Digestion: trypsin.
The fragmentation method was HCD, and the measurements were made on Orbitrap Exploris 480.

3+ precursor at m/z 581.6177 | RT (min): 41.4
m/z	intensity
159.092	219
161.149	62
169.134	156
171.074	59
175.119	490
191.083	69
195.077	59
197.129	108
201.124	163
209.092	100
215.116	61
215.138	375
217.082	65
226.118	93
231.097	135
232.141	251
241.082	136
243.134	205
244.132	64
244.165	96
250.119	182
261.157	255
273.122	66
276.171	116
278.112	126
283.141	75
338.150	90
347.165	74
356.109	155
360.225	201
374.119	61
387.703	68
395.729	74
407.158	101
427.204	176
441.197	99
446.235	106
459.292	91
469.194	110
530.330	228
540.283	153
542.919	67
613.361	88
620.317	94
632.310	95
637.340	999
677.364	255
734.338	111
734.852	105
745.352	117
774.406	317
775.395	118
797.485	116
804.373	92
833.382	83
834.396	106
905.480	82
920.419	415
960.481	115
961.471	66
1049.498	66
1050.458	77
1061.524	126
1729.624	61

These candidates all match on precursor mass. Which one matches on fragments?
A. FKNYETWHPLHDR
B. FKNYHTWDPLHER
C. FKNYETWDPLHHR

A - FKNYETWHPLHDR.

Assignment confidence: almost certain
What each peak is:
y(1)	175.119
y(3)	427.204
y(4)	540.283
y(5)	637.340
y(6)	774.406
y(6)++	387.703
y(7)	960.481
y(8)	1061.524
y(11)++	734.338
b(2)	276.171
y(2)-NH3	273.122
y(5)-NH3	620.317
W immonium	159.092
Further peaks fit a co-eluting peptide: LESSNWVDGR, 2+, precursor 581.78. Ions: y(2) 232.141, b(2) 243.134, y(3) 347.165, y(4) 446.235, y(5) 632.310, y(7) 833.382, y(8) 920.419